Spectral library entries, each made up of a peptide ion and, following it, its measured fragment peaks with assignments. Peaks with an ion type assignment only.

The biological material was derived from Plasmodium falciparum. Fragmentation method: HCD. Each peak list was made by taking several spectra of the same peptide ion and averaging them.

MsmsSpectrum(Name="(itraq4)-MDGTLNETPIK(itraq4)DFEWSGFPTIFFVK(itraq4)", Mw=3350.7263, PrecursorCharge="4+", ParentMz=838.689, mz_array=np.array([145.11, 159.09, 171.11, 181.10, 187.14, 197.13, 199.11, 215.14, 233.16, 261.16, 276.15, 291.21, 294.18, 312.19, 390.28, 391.18, 459.26, 498.31, 531.24, 537.35, 549.25, 598.37, 634.33, 644.32, 662.33, 684.42, 744.90, 776.37, 797.50, 802.42, 874.48, 875.95, 898.55, 905.41, 931.47, 940.47, 988.45, 995.60, 1006.46, 1096.53]), intensity_array=np.array([199, 258, 183, 306, 54, 52, 222, 55, 53, 56, 61, 999, 138, 85, 778, 221, 56, 150, 268, 785, 200, 88, 52, 122, 222, 944, 68, 235, 227, 180, 117, 71, 141, 215, 78, 301, 66, 393, 117, 117]), annotation=["tag ion", "imm W", "int TP-CO", "int TP-H2O", "int TL-CO", "int TL-H2O", "int TP", "int TL", "int IF-CO", "int IF", "b1", "y1", "int TPI-H2O", "int TPI", "y2", "b2", "int FPTI", "y7^2", "b4-H2O", "y3", "b4", "int PIK(itraq4)D", "a5", "b5-H2O", "b5", "y4", "b11^2", "b6", "y5", "b12^2", "int PIK(itraq4)DFE", "b13^2", "y6", "b7", "b14-H2O^2", "b14^2", "b8-H2O", "y7", "b8", "b17-H2O^2"])
Estimated probability: 99%

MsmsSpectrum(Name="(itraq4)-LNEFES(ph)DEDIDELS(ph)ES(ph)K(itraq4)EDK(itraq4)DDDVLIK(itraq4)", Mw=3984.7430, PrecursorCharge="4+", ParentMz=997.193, mz_array=np.array([145.11, 226.08, 227.07, 230.20, 244.09, 245.08, 291.21, 372.24, 388.23, 404.30, 473.28, 501.28, 517.38, 584.00, 616.45, 617.37, 618.28, 620.35, 639.67, 648.35, 674.88, 730.40, 731.48, 739.40, 777.39, 846.41, 846.51, 875.50, 910.01, 961.44, 961.53, 972.70, 972.95]), intensity_array=np.array([213, 62, 46, 61, 54, 67, 870, 147, 66, 635, 135, 829, 503, 310, 773, 999, 71, 185, 47, 607, 177, 47, 392, 61, 262, 118, 190, 53, 59, 178, 53, 488, 472]), annotation=["tag ion", "int NE-H2O", "int DE-H2O", "a1", "int NE", "int DE", "y1", "b2", "int DK(itraq4)", "y2", "a3", "b3", "y3", "y11^3", "y4", "y8^2", "int DK(itraq4)DD", "a4", "y12^3", "b4", "y9^2", "y10-H2O^2", "y5", "y10^2", "b5", "b6-H3PO4", "y6", "y11^2", "y12-H3PO4^2", "b7-H3PO4", "y7", "precursor-H3PO4^4", "precursor-H3PO4^4+i"])
Estimated probability: 99%